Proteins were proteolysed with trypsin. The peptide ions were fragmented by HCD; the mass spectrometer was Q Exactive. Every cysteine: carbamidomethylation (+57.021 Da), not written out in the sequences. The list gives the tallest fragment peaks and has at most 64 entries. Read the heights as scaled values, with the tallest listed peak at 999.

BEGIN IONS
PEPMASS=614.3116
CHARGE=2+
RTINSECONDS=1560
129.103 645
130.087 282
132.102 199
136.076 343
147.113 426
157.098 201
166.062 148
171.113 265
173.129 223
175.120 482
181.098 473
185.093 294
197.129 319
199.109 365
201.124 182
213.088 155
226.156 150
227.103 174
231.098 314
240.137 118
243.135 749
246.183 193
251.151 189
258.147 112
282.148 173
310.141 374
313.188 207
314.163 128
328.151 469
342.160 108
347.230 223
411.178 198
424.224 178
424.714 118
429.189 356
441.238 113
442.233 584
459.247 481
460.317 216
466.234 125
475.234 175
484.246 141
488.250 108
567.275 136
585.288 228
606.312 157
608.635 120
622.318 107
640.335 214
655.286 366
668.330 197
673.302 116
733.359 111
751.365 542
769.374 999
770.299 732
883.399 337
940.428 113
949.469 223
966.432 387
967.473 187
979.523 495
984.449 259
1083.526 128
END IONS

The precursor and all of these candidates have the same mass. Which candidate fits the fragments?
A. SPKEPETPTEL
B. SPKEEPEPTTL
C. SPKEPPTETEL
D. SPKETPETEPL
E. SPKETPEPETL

Answer: A
The number of matched b and y ions is 9 for A, 5 for B, 6 for C, 7 for D and 7 for E.

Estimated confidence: 99%
Annotation: 132.102 (y1) | 157.098 (a2) | 185.093 (b2) | 243.135 (y2-H2O) | 310.141 (internal PET-H2O) | 313.188 (b3) | 328.151 (internal PET) | 424.224 (b4-H2O) | 424.714 (b8-H2O++) | 441.238 (y4-H2O) | 442.233 (b4) | 459.247 (y4) | 475.234 (b9-H2O++) | 484.246 (b9++) | 640.335 (a6) | 668.330 (b6) | 751.365 (b7-H2O) | 769.374 (b7) | 949.469 (b9-H2O) | 967.473 (b9)